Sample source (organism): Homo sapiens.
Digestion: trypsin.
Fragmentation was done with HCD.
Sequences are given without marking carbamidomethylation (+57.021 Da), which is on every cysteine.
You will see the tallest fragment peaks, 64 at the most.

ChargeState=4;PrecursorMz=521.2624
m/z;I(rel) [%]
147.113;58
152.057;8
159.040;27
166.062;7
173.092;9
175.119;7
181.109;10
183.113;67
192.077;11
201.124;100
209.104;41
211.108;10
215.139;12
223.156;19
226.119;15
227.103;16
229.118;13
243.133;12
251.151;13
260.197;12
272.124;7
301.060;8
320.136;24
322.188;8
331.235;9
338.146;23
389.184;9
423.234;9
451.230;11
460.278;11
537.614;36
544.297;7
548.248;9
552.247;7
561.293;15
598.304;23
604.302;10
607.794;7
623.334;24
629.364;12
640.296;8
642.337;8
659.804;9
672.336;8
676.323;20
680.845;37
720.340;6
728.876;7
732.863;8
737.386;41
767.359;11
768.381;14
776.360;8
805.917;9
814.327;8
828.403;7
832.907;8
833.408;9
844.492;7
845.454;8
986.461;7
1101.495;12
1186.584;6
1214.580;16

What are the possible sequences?
[Carbamyl]-DLEAHIDSANKNRDEAIK
Probability: 99%

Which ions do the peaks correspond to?
ion	m/z
y1	147.113
b1	159.040
y2	260.197
b2	272.124
internal EAH-H2O	320.136
internal AHI	322.188
y3	331.235
internal EAH	338.146
internal LEAH	451.230
y4	460.278
y14(3+)	537.614
y9(2+)	544.297
y15(3+)	561.293
y16(3+)	604.302
y11(2+)	623.334
y12-NH3(2+)	672.336
b12(2+)	676.323
y12(2+)	680.845
y13-NH3(2+)	728.876
y13(2+)	737.386
y14(2+)	805.917
y7	845.454